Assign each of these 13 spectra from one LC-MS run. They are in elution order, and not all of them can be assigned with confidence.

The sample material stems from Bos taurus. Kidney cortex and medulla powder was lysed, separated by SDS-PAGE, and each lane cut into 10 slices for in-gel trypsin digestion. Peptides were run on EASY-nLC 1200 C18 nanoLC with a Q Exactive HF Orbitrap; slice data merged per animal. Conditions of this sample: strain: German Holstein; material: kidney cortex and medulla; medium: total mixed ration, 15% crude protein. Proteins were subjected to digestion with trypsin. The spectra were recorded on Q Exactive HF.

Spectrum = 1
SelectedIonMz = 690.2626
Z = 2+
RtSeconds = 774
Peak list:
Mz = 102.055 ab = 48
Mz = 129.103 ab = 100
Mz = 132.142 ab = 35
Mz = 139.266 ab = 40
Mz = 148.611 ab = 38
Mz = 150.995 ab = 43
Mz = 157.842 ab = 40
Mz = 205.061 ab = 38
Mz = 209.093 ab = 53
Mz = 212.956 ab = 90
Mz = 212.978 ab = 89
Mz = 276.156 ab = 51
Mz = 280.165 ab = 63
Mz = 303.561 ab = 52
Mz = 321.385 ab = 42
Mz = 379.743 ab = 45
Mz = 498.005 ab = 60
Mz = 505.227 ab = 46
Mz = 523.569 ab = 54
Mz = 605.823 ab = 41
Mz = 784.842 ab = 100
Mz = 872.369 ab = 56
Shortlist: no reliable match

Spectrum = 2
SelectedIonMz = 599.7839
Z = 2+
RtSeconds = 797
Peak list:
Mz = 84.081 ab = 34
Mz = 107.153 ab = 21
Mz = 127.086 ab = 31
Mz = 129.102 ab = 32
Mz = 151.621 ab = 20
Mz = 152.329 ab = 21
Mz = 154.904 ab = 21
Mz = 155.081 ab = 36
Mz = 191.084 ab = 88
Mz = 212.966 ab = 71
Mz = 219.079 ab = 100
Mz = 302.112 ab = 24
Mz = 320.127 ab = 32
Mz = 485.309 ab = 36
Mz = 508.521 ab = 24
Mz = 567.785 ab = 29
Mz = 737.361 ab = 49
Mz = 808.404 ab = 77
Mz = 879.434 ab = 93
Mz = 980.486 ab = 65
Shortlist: not identified

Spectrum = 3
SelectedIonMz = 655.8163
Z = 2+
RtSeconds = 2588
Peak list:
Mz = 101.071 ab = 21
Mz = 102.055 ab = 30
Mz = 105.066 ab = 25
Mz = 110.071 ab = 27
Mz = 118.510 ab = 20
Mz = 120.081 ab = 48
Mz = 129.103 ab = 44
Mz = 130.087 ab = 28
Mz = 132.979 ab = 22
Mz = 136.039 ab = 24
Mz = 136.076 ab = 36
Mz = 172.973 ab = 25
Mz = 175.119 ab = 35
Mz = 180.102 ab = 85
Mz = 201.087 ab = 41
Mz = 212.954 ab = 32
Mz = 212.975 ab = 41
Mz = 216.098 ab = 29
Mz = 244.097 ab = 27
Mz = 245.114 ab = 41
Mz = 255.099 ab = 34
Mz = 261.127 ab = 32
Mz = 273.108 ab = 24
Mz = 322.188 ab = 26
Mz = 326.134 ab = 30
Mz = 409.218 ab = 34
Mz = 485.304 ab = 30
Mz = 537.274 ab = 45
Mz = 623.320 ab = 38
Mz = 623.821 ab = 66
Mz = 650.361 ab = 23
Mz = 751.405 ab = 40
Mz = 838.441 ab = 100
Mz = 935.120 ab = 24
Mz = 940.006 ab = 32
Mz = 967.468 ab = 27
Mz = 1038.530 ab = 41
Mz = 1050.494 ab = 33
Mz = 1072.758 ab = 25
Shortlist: not identified

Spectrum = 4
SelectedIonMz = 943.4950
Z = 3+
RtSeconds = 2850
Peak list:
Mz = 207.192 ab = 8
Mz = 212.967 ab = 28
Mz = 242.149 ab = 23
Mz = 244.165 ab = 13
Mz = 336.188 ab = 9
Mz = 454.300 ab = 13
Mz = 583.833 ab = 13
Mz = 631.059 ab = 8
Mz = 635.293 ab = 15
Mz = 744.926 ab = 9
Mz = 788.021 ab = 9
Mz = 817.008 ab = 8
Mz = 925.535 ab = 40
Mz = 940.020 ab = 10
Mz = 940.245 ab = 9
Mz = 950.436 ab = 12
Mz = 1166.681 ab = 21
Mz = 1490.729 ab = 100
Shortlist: unassigned

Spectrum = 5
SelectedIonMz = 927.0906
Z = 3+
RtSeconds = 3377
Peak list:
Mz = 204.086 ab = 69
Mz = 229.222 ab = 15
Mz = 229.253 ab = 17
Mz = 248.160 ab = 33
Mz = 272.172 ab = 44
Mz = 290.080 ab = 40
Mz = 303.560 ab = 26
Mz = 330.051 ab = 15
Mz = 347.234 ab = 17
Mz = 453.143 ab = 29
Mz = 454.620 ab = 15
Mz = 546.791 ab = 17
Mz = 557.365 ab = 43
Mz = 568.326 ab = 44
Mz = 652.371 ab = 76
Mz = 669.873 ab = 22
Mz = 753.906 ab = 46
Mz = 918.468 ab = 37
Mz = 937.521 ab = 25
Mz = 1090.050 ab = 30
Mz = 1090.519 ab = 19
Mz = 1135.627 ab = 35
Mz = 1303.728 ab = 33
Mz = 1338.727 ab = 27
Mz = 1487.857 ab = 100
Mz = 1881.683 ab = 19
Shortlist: unassigned

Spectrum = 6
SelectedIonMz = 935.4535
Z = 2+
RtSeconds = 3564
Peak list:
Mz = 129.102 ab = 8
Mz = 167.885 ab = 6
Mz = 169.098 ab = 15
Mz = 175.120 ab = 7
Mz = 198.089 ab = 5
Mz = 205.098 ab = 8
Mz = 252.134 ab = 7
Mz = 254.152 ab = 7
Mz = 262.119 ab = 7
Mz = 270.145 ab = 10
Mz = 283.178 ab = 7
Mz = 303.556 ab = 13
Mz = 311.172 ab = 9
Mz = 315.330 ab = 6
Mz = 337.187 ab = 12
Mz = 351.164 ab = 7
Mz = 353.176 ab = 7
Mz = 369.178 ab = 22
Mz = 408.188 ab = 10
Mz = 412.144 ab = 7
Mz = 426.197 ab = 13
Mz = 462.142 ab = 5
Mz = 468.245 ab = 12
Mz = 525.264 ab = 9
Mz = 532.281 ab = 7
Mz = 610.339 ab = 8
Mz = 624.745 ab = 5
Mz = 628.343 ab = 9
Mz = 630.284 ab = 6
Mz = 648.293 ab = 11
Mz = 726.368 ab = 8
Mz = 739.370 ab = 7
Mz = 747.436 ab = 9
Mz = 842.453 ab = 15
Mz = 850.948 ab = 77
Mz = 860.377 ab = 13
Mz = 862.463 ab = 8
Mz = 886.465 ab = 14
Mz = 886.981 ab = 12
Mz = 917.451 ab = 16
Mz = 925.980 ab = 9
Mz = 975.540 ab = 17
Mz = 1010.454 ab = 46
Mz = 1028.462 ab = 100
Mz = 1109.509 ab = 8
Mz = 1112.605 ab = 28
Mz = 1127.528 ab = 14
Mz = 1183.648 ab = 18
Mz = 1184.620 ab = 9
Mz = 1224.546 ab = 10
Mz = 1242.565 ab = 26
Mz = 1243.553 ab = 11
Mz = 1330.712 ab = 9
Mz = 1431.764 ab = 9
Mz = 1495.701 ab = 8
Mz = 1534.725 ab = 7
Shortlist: unidentified

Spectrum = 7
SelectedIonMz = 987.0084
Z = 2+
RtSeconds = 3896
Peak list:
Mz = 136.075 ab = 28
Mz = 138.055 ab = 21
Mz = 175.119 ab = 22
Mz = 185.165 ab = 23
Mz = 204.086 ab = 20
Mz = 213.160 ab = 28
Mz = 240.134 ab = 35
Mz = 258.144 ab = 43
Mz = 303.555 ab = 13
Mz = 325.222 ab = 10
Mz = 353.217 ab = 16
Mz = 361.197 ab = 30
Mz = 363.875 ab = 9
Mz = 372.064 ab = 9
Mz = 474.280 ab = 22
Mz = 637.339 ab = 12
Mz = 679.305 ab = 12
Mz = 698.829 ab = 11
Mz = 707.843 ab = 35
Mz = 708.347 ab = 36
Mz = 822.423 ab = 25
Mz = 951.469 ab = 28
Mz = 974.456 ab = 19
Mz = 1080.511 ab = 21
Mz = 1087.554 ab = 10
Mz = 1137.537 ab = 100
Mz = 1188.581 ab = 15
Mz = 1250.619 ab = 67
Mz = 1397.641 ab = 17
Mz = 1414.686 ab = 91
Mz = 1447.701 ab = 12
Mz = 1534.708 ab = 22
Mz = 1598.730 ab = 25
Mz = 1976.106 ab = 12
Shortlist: no reliable match
Several fragments fit a peptide of similar m/z: VLYSNM(+15.99)LGEENAYLWR/2 at m/z 987.47, with y1 175.12, b2 213.16, y2 361.20, y3 474.28, y6 822.42, y7 951.47, y8 1080.51, y9 1137.54, y10 1250.62, y13 1598.73

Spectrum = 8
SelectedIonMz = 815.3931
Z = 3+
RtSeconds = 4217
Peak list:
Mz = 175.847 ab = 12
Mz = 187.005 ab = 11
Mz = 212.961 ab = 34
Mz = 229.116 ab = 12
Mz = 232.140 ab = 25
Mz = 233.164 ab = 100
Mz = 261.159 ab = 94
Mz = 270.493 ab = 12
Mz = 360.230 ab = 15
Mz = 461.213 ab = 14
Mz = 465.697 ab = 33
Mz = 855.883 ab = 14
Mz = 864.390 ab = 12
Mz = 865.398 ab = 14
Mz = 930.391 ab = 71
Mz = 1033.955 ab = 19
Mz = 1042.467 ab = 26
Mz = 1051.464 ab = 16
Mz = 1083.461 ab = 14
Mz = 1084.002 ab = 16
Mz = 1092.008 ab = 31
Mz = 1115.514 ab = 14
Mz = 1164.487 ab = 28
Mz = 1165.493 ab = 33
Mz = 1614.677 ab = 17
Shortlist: no confident match

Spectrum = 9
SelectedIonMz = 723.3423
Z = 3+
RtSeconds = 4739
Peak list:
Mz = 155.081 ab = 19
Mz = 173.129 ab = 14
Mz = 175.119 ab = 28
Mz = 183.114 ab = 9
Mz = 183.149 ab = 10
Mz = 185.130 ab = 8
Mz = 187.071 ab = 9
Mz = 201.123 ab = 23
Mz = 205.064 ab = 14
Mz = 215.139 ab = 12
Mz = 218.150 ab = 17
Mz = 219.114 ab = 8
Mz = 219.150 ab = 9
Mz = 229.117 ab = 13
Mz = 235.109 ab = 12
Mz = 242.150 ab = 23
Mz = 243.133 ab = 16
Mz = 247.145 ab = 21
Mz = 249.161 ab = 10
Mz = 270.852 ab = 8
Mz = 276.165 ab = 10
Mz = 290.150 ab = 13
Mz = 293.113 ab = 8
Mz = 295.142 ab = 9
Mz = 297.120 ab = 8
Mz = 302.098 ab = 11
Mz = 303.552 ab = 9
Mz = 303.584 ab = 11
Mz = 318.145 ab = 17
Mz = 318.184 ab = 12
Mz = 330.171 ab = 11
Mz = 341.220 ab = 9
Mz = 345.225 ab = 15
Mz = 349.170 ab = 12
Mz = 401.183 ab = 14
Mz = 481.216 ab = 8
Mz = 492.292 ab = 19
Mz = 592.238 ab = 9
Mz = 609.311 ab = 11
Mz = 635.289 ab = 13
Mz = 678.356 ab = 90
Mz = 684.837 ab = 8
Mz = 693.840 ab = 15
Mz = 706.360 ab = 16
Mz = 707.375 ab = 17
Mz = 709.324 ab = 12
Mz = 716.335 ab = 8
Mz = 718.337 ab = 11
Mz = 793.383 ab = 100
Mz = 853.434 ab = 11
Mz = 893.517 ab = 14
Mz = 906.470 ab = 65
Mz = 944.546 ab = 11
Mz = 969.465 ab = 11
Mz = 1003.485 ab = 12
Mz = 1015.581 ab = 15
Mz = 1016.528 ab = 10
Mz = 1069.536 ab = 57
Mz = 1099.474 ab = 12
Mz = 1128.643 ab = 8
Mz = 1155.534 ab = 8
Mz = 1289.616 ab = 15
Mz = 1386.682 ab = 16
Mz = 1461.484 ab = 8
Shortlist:
1. GM(+15.99)FTSIEPGYYLDGEFGIR, 0.90
Chemical formula: C99H142N22O31S
Mass error: +5.5 ppm
Matched intensity: 60%
Protein match: Xaa-Pro aminopeptidase 2 (XPNPEP2, E1B735)
Protein's organism: Bos taurus
Order taken from the database: G1-M2, F3-E7, G9-Y10, G14-E15, G17-I18
Peak assignments: y7 793.38, y6 678.36, y8 906.47, y9 1069.54, y1 175.12, SI internal 201.12, y4 492.29, PG internal 155.08, PGY internal 318.15, y12 1386.68, IE internal 243.13, y11 1289.62, y12 2+ 693.84, y3 345.23, SI-CO internal 173.13, b2 205.06, b6-H2O 635.29, LD internal 229.12, b10 1099.47, PGYYLD internal 709.32, IE-CO internal 215.14, b7-CH4SO 718.34, DGE internal 302.10, SI-H2O internal 183.11, GE internal 187.07, y12-H2O 2+ 684.84
Probably co-isolated: VFALAANLIAIDSK/2 at m/z 723.42, with b2 247.15, b3 318.18, y3 349.17, y9 944.55, y10 1015.58

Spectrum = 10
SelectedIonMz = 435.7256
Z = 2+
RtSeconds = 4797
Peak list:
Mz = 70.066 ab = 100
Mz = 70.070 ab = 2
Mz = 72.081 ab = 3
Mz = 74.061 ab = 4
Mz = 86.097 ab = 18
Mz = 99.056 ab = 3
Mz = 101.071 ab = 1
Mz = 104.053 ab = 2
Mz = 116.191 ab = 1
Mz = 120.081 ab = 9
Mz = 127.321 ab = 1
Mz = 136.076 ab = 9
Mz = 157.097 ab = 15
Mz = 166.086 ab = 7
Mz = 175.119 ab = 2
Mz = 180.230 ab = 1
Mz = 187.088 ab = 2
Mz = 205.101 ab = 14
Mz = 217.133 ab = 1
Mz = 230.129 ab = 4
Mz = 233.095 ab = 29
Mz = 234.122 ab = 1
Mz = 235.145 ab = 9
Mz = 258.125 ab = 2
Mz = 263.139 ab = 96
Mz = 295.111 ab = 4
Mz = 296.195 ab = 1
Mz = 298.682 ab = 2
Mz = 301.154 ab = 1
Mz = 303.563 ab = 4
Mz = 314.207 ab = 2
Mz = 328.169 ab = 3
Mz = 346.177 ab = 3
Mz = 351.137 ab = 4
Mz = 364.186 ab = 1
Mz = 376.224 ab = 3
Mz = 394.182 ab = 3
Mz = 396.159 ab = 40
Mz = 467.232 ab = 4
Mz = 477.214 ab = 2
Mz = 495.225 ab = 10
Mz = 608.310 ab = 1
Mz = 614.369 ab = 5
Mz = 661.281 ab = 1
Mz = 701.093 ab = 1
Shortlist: no peptide assigned

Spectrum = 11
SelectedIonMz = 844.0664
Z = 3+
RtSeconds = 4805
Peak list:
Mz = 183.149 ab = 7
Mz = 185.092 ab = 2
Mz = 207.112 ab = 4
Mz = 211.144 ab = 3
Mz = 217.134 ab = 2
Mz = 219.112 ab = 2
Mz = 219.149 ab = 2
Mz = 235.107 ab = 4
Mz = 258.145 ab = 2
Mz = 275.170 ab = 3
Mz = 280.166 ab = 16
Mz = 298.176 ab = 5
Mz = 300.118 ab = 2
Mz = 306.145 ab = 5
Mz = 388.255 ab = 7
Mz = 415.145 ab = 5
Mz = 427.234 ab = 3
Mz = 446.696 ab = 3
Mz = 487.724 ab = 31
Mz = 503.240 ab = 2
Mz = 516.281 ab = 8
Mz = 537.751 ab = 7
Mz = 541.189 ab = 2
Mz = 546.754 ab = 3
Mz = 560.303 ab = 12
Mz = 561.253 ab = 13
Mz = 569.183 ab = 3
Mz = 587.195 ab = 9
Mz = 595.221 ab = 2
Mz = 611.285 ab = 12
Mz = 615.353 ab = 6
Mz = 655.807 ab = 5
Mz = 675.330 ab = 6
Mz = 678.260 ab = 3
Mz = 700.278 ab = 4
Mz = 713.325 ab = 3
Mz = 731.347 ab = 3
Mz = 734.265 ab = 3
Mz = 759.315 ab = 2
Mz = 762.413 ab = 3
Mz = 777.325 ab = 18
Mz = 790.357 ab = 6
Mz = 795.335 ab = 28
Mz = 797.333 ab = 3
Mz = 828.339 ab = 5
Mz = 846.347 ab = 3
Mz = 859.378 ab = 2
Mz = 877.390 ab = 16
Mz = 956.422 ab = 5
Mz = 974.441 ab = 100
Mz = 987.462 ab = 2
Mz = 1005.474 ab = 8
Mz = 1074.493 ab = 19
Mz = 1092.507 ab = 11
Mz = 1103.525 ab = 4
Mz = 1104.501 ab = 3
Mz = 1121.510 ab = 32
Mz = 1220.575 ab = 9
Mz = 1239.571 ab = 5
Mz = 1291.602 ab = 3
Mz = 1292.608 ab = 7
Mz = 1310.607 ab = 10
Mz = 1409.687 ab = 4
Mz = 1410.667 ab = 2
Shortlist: none found

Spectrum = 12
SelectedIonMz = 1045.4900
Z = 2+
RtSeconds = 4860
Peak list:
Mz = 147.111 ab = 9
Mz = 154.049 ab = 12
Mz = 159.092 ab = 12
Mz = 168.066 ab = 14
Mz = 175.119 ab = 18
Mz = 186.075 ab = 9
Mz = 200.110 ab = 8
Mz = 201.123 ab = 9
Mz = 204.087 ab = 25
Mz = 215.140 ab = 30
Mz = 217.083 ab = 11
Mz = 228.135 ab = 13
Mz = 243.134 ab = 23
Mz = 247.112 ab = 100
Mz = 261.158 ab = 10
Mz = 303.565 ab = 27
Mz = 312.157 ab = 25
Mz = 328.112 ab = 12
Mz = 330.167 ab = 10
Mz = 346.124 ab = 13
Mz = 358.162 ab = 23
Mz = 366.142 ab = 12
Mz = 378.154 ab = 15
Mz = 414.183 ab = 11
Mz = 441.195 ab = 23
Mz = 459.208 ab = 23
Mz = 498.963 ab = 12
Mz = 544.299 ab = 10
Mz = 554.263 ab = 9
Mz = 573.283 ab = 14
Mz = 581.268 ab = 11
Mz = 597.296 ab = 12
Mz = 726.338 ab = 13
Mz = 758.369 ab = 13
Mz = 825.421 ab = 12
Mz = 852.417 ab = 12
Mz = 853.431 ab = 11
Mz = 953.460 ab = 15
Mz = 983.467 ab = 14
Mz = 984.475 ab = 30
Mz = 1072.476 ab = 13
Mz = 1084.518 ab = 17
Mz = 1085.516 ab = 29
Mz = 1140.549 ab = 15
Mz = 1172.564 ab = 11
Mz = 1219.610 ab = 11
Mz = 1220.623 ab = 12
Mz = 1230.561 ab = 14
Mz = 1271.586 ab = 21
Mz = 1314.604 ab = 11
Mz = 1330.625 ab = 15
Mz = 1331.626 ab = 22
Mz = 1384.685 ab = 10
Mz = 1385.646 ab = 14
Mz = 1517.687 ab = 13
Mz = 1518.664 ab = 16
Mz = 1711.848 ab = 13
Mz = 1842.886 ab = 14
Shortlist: not identified

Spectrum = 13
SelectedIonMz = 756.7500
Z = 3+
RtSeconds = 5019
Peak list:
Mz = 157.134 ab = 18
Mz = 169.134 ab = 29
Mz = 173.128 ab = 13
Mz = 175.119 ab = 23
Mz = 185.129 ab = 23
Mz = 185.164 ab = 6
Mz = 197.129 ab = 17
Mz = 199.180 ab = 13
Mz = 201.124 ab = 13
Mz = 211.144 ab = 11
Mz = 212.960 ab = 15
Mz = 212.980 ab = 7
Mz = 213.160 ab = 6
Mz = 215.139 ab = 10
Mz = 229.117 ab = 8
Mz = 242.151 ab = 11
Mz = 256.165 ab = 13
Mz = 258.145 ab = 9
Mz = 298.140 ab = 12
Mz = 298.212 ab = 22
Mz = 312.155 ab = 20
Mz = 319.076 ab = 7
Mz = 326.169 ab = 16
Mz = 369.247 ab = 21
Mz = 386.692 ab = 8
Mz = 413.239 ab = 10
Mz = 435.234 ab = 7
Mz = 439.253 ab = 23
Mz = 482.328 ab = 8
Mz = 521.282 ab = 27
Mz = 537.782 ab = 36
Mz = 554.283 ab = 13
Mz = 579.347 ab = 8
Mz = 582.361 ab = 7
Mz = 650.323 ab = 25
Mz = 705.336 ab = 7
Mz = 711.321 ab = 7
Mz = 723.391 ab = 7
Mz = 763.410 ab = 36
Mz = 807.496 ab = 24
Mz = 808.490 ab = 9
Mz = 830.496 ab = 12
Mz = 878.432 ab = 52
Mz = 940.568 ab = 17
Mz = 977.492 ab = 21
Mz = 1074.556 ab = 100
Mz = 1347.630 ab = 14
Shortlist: none found
Several fragments fit a peptide of similar m/z: LALAIDPLLDSAPVDLEAFQR/3 at m/z 756.42, with y1 175.12, b2 185.13, b3 298.21, b4 369.25, y4 521.28, y5 650.32, y6 763.41, b8 807.50, y7 878.43, y9 1074.56